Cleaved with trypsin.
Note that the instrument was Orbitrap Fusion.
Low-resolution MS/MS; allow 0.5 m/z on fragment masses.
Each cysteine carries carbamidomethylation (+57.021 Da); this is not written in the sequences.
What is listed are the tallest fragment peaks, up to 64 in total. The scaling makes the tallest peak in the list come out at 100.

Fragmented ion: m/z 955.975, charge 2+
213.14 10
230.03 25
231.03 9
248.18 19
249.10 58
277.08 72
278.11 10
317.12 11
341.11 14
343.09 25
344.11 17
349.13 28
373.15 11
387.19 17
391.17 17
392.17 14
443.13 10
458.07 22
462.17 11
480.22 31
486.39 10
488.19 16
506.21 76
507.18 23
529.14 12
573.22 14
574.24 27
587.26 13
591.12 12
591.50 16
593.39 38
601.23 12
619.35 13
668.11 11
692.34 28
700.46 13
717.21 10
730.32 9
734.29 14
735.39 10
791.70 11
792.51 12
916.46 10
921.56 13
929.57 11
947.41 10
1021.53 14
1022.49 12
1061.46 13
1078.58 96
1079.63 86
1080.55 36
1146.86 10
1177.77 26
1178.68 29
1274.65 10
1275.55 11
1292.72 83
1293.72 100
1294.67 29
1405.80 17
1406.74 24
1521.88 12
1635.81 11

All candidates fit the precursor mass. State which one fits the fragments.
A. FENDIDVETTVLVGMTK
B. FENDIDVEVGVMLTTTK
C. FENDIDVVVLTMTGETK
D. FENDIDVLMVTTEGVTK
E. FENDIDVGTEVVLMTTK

E, which is FENDIDVGTEVVLMTTK. Matched fragment ions of the b and y series: 10 for A, 12 for B, 10 for C, 11 for D and 16 for E.

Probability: 99%
Fragment ions:
1078.58,y10
1292.72,y12
506.21,b4
277.08,b2
249.10,a2
593.39,y5
480.22,y4
349.13,y3
692.34,y6
1177.77,y11
507.18,b4 isotope
248.18,y2
391.17,b3
1405.80,y13
488.19,b4-H2O
734.29,b6
1021.53,y9
619.35,b5
601.23,b5-H2O
1635.81,a15
373.15,b3-H2O
462.17,y4-H2O
717.21,b6-NH3
1274.65,y12-H2O